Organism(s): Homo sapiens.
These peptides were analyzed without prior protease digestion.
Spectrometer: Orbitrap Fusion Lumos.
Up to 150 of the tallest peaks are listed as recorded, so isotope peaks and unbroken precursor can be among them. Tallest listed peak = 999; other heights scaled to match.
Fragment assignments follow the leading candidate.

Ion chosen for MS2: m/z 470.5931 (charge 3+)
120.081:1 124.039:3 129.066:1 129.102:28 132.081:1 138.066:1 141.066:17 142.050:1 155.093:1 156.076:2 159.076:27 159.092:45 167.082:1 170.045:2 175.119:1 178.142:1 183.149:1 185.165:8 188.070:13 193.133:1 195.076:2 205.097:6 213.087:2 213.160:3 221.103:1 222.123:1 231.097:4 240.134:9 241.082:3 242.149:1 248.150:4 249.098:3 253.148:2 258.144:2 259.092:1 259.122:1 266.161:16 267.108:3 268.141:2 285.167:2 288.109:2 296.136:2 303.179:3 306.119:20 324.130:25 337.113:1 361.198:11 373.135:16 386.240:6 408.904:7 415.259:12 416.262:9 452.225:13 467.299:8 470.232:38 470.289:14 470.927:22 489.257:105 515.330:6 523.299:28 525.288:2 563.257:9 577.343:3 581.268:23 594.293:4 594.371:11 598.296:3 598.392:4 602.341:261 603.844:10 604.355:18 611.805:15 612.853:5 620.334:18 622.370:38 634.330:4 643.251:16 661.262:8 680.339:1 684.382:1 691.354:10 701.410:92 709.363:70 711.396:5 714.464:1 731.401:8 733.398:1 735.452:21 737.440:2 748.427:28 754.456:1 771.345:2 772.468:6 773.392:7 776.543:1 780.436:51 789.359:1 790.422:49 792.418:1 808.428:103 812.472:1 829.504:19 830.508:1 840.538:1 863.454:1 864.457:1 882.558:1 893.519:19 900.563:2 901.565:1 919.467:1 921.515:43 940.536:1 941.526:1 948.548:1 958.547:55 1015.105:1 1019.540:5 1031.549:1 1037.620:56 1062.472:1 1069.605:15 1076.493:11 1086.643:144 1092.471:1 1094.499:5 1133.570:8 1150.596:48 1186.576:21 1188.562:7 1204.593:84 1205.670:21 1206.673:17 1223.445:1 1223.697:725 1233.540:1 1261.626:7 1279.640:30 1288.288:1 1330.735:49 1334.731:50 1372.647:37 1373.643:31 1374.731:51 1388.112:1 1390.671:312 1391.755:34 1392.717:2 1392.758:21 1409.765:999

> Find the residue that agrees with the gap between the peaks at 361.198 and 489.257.
The observed gap, 128.059, agrees with the residue mass of glutamine (Q), 128.059.

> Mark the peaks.
205.097 [y1] | 361.198 [y2] | 489.257 [y3] | 602.341 [y4] | 701.410 [y5] | 829.504 [y6] | 415.259 [y6 2+] | 958.547 [y7] | 1086.643 [y8] | 1223.697 [y9] | 324.130 [b3] | 452.225 [b4] | 581.268 [b5] | 709.363 [b6] | 808.428 [b7] | 921.515 [b8] | 525.288 [b9 2+] | 1205.670 [b10] | 684.382 [y5-NH3] | 812.472 [y6-NH3] | 940.536 [y7-H2O] | 941.526 [y7-NH3] | 603.844 [y9-NH3 2+] | 1334.731 [y10-H2O] | 306.119 [b3-H2O] | 563.257 [b5-H2O] | 691.354 [b6-H2O] | 790.422 [b7-H2O] | 159.076 [a2] | 296.136 [a3] | 780.436 [a7] | 893.519 [a8] | 1409.765 [precursor] | 185.165 [VL-CO internal] | 213.160 [VL internal] | 240.134 [KE-H2O internal] | 242.149 [LQ internal] | 249.098 [EH-H2O internal] | 258.144 [KE internal] | 266.161 [HK internal] | 267.108 [EH internal] | 285.167 [QR internal] | 386.240 [KEK internal] | 523.299 [HKEK internal] | 159.092 [imm. W] | 830.508 [y6 M+1] | 1206.673 [b10 M+1]

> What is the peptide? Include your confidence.
GEHKEKVLQRW
Chance of being right: 0.99
Apparently also in the isolation window: EEMRDKMRKW (3+, m/z 470.23): 259.092 [b2] | 620.334 [y4] | 661.262 [b5] | 748.427 [y5] | 789.359 [b6] | 863.454 [y6] | 1076.493 [b8] | 1150.596 [y8] | 1204.593 [b9] | 1279.640 [y9]